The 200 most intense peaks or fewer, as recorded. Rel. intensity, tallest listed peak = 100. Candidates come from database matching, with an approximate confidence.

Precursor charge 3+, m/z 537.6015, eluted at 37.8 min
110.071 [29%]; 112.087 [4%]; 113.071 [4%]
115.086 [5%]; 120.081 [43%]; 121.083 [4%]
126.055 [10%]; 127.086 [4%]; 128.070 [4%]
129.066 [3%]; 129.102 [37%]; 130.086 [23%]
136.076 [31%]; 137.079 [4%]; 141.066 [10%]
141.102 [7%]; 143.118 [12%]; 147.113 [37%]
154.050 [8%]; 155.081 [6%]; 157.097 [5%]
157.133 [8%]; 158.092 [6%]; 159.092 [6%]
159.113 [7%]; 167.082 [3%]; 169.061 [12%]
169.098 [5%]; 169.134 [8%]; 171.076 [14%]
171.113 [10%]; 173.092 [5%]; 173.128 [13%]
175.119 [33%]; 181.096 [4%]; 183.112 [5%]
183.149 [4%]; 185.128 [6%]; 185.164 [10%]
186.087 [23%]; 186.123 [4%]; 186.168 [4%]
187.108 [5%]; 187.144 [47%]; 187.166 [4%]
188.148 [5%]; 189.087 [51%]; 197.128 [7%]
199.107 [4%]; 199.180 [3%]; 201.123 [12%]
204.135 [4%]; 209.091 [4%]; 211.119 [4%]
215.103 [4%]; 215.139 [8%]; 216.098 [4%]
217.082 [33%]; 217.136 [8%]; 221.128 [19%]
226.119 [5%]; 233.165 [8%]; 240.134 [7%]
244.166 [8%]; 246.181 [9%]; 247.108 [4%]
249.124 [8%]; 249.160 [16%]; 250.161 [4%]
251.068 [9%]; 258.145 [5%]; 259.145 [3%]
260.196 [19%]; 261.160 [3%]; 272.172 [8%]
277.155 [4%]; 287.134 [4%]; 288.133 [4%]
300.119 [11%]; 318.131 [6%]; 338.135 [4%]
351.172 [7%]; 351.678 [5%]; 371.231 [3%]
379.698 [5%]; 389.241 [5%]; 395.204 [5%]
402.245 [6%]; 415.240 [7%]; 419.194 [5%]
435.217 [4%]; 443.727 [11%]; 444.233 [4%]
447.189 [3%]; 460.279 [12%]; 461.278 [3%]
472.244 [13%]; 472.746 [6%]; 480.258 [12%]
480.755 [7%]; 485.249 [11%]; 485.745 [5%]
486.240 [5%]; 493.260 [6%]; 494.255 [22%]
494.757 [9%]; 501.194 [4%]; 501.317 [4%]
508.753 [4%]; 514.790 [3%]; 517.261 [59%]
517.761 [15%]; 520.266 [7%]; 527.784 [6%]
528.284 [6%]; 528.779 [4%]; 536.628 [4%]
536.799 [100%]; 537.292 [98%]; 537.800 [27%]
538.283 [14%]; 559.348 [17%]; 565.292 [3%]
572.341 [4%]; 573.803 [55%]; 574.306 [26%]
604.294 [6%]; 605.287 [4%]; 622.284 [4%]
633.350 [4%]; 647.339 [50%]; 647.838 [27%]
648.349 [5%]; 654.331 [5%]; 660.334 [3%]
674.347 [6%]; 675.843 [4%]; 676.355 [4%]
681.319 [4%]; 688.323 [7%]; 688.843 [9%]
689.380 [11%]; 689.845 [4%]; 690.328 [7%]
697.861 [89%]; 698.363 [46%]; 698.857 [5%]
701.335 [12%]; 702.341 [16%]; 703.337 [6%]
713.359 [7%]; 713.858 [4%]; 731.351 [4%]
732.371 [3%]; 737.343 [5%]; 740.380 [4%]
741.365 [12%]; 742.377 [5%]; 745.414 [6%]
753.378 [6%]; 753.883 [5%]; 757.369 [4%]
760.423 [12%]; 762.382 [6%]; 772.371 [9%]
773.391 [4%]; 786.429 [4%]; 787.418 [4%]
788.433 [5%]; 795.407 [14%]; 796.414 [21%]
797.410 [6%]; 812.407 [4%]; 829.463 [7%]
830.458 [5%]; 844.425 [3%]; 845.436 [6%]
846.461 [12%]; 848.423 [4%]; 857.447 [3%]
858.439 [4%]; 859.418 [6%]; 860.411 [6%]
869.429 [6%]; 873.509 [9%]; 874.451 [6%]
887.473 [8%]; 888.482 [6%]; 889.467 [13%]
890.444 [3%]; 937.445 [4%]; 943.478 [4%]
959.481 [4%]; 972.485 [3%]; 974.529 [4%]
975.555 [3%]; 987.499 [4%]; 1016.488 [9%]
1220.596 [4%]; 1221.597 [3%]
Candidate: SETFIFQSPRQDR
Confidence: confident
Other contenders: n/a
Precursor mass error: -1.4 ppm; Backbone bonds with an ion: 8 of 12; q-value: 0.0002; Organism: Mus musculus
Matched peaks: 112.087: imm(R-NH3), 120.081: imm(F), 121.083: imm(F)+i, 158.092: y1-NH3, 175.119: y1, 189.087: a2, 217.082: b2, 300.119: b3-H2O, 318.131: b3, 379.698: y6²⁺, 435.217: y7-NH3²⁺, 443.727: y7²⁺, 444.233: y7²⁺+i, 447.189: b4-H2O, 508.753: y8-NH3²⁺, 517.261: y8²⁺, 517.761: y8²⁺+i, 565.292: y9-NH3²⁺, 573.803: y9²⁺, 574.306: y9²⁺+i, 647.339: y10²⁺, 647.838: y10²⁺+i, 654.331: y5-NH3, 697.861: y11²⁺, 698.363: y11²⁺+i, 740.380: y6-H2O, 741.365: y6-NH3, 753.378: y12-H2O²⁺, 753.883: y12-H2O²⁺+i, 762.382: y12²⁺, 869.429: y7-NH3, 1016.488: y8-NH3

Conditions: Organisms in this study: Homo sapiens and Mus musculus. Sample conditions: strain: C57BL/6; material: cerebellum; genotype: Sacs knockout; extract: whole tissue lysate (8 M urea); method: Orbitrap Exploris 480. The digest was prepared with trypsin. These are HCD spectra.